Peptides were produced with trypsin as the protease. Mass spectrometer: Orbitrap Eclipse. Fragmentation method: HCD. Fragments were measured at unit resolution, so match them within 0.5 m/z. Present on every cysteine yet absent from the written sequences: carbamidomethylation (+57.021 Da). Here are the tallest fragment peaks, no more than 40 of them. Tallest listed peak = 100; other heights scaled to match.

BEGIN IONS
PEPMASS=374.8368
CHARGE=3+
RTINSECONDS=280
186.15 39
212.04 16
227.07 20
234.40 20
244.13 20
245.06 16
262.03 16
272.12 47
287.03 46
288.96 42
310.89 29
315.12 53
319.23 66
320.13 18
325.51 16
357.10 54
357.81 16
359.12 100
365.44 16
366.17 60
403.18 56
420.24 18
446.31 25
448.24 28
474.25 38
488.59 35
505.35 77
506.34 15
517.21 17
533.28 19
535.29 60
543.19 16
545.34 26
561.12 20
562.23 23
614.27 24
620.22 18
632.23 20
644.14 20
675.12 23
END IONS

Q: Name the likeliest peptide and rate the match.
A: RDMASNEGSR [0.99]

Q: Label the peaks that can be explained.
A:
- y2, 262.03
- y3, 319.23
- y4, 448.24
- y5, 562.23
- b2, 272.12
- b3, 403.18
- b4, 474.25
- y6-NH3, 632.23
- b5-H2O, 543.19
- a2 or y2-H2O, 244.13

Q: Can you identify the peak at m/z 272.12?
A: m/z 272.12 is assigned as b2, that is, the first 2 residues (RD), charge 1+.

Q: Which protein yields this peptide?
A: RNA-binding protein 10 (Rbm10, Q99KG3), residues 387 to 396.